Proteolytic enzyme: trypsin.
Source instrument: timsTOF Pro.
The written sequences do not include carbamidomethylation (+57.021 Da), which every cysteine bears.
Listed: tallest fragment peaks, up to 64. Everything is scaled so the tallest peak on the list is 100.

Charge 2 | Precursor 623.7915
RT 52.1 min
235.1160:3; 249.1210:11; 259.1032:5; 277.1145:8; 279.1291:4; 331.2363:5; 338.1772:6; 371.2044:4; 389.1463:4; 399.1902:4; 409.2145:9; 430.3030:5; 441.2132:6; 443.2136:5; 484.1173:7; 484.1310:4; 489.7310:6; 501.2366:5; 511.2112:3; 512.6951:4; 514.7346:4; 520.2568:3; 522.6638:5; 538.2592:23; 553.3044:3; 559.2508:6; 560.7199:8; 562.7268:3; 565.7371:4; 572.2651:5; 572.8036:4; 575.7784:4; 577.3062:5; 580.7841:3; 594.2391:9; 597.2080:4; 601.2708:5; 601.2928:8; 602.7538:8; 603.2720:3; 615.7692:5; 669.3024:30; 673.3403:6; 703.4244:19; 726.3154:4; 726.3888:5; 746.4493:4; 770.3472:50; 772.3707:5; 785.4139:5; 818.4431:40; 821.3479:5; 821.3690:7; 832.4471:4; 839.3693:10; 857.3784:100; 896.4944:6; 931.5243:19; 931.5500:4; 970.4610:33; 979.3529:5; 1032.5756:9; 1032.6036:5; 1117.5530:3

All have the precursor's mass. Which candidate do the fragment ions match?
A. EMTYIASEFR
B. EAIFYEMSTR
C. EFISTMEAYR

(C)

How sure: very high, 99%
Ion assignments: 857.3784 y(7) | 770.3472 y(6) | 970.4610 y(8) | 669.3024 y(5) | 538.2592 y(4) | 249.1210 a(2) | 839.3693 y(7)-H2O | 409.2145 y(3) | 277.1145 b(2) | 338.1772 y(2) | 259.1032 b(2)-H2O | 1117.5530 y(9) | 520.2568 y(4)-H2O